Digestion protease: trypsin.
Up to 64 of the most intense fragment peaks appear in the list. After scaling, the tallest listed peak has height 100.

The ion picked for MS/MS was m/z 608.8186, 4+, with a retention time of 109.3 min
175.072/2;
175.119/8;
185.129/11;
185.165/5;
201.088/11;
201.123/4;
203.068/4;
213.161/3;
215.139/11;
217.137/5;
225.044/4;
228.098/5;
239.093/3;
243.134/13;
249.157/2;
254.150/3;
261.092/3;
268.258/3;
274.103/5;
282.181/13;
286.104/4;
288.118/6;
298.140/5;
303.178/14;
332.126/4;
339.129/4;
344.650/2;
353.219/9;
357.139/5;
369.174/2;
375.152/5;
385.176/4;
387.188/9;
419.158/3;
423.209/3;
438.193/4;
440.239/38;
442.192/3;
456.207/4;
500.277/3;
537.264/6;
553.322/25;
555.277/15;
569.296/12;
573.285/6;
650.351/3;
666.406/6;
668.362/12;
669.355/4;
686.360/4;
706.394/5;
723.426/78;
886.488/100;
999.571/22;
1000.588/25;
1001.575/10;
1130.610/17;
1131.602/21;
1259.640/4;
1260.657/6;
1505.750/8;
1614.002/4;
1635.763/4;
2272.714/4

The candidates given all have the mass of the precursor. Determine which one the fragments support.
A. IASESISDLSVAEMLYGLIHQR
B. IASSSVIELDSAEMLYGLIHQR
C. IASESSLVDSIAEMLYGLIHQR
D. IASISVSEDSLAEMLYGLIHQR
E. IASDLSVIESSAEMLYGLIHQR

Choice E, IASDLSVIESSAEMLYGLIHQR. Matched b and y fragment ions: 11 for A, 11 for B, 11 for C, 11 for D and 14 for E.

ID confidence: near certain, 99%
Labelled peaks: 886.488 y7, 723.426 y6, 440.239 y3, 553.322 y4, 999.571 y8, 1130.610 y9, 303.178 y2, 243.134 internal IE, 569.296 b6-H2O, 668.362 b7-H2O, 185.129 b2, 201.088 internal AE, 215.139 internal IE-CO, 387.188 b4, 175.119 y1, 288.118 internal SAE, 666.406 y5, 375.152 internal ESSA, 706.394 y6-NH3, 185.165 internal VI-CO, 274.103 internal ASD, 686.360 b7, 203.068 internal SD, 1259.640 y10, 332.126 internal AEM, 201.123 internal LS, 500.277 b5, 423.209 y3-NH3, 213.161 internal VI, 254.150 b3-H2O, 261.092 internal EM, 419.158 internal SAEM, 369.174 b4-H2O, 175.072 internal SS